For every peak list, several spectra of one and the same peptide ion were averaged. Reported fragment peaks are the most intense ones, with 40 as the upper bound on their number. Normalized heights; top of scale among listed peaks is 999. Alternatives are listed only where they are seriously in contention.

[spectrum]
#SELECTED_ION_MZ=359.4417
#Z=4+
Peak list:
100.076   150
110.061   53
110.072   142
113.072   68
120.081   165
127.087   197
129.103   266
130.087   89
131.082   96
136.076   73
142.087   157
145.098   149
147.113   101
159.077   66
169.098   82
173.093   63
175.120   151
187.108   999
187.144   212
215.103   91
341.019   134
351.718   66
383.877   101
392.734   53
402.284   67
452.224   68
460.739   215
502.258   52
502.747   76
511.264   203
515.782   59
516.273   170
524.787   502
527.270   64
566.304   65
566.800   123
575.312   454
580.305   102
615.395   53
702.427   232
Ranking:
* DVATGGRVDRFNK 90%
PTMs: none | Matched intensity: 57% | Source protein: Large ribosomal subunit protein bL31 (rpmE, P0A7M9) | Protein positions: 50-62 | Taxon: Escherichia coli | Residues the ladder does not order: D1-V2, G5-F11
Assignments: a2 (187.108), y9^2 (524.787), y10^2 (575.312), y1-H2O (129.103), y9-NH3^2 (516.273), imm(F) (120.081), internal-AT-CO (145.098), y10-NH3^2 (566.800), y10^3 (383.877), y1 (147.113), y2^2 (131.082), b2 (215.103), y1-NH3 (130.087), internal-TG (159.077), y10-H2O^2 (566.304), internal-AT (173.093), y9-H2O^2 (515.782)

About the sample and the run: Organism: Escherichia coli. The spectra were recorded with HCD fragmentation.